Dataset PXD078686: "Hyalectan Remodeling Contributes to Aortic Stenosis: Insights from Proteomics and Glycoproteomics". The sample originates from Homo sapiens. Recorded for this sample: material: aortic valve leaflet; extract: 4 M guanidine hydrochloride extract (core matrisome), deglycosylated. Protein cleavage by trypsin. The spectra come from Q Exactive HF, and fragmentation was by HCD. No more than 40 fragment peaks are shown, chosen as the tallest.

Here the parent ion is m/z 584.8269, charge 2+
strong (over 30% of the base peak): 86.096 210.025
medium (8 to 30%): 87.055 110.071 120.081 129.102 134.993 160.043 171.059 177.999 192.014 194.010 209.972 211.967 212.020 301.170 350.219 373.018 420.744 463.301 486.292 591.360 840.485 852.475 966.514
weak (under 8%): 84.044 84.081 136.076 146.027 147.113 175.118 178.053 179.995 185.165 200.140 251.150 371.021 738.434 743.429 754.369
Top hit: VIHLQFNNIA 0.99
Modifications: none; Molecular formula: C54H85N15O14; Monoisotopic mass: 1167.6400 Da; Bond coverage: 6 of 9; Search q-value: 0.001; Protein's organism: Homo sapiens; Residues the ladder does not order: V1-H3, I9-A10
Peak annotations: 86.096 [imm(L/I)]; 120.081 [imm(F)]; 966.514 [b(8)]; 350.219 [b(3)]; 591.360 [b(5)]; 87.055 [imm(N)]; 110.071 [imm(H)]; 852.475 [b(7)]; 463.301 [b(4)]; 738.434 [b(6)]; 185.165 [a(2)]; 84.044 [imm(Q-NH3)]; 251.150 [int IH]